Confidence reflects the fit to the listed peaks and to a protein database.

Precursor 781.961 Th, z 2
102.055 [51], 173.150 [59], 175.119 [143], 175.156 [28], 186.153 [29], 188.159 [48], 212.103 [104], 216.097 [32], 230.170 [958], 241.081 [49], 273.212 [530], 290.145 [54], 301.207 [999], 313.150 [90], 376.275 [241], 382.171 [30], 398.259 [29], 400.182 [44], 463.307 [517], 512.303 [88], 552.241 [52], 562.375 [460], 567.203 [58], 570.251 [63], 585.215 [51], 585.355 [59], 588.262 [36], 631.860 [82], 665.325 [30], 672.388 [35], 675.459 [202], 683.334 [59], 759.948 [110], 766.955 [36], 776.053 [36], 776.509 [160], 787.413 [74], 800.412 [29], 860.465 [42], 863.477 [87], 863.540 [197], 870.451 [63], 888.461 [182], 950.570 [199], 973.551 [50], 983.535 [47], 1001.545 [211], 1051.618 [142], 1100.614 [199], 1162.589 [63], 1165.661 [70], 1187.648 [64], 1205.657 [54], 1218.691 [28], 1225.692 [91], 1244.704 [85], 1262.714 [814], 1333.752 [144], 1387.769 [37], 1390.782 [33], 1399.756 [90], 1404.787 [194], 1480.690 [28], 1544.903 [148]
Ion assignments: 376.275 (y1); 463.307 (y2); 562.375 (y3); 675.459 (y4); 776.509 (y5); 863.540 (y6); 950.570 (y7); 1051.618 (y8); 1165.661 (y9); 1262.714 (y10); 631.860 (y10^2); 301.207 (b1); 398.259 (b2); 512.303 (b3); 787.413 (b6); 888.461 (b7); 1001.545 (b8); 1100.614 (b9); 1187.648 (b10); 1244.704 (y10-H2O); 870.451 (b7-H2O); 983.535 (b8-H2O); 273.212 (a1); 860.465 (a7); 973.551 (a8); 212.103 (int. PN); 216.097 (int. NT); 313.150 (int. PNT); 400.182 (int. PNTS); 588.262 (int. PNTSST); 230.170 (cleaved tag)
Best match: (tmt)-APNTSSTIVSK(tmt) (prob. 0.99)
PTMs: a TMT 6/10/11-plex tag on the N-terminus and a TMT 6/10/11-plex tag on K11
Chemical formula: C62[13C]8H121N15[15N]2O22
Calculated monoisotopic mass: 1561.9081 Da
Bonds covered: 10 of 10
From protein: Iron-sulfur cluster assembly SufBD family protein SAV0846 (SAV0846, Q99VF9)
Protein positions: 335-345
Precursor neutral mass: 1561.907 Da
Order not fixed by the main ion series: none

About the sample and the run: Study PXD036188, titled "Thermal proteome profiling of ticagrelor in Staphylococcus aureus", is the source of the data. The sample was sourced from Staphylococcus aureus. Experimental condition: tmt mix: ticagrelor doses and temperatures (2D thermal proteome profiling). The protease here was trypsin. Run on Q Exactive.